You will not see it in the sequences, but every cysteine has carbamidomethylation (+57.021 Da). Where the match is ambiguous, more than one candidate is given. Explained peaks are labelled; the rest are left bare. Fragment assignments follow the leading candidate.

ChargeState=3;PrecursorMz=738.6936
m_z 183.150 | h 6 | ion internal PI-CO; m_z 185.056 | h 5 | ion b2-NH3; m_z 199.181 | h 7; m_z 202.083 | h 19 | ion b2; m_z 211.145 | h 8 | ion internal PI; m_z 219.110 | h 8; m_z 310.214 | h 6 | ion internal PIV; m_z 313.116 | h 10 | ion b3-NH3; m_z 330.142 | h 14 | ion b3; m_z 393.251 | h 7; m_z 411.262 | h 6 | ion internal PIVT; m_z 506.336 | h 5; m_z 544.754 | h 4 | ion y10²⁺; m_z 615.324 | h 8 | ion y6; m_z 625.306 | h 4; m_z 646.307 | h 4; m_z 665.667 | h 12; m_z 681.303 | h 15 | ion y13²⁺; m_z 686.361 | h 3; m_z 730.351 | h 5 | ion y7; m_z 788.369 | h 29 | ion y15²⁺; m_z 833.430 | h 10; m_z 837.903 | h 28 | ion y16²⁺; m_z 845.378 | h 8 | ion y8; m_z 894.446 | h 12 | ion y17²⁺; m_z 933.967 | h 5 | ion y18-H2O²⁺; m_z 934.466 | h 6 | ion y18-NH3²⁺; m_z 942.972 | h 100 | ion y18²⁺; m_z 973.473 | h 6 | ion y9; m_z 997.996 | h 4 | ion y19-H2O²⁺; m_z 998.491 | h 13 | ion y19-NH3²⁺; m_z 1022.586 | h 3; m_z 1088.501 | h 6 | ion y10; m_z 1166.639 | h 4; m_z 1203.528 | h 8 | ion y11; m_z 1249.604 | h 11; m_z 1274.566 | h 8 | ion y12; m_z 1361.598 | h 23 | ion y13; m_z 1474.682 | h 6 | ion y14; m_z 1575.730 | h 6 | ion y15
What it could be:
1. SNQPIVTISADDKDDTANGPR - 0.99
Molecular formula: C90H148N28O37; Error: +1.3 ppm; Cleavages seen: 14 of 20; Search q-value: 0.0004; Termini: one end was not made by the enzyme

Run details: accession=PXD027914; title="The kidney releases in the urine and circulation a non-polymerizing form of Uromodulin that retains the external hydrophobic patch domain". Sample origin: Homo sapiens. Sample details: method: Orbitrap Fusion Lumos, chymotrypsin digest, EThcD. The proteins had been digested by chymotrypsin. The fragmentation method was HCD.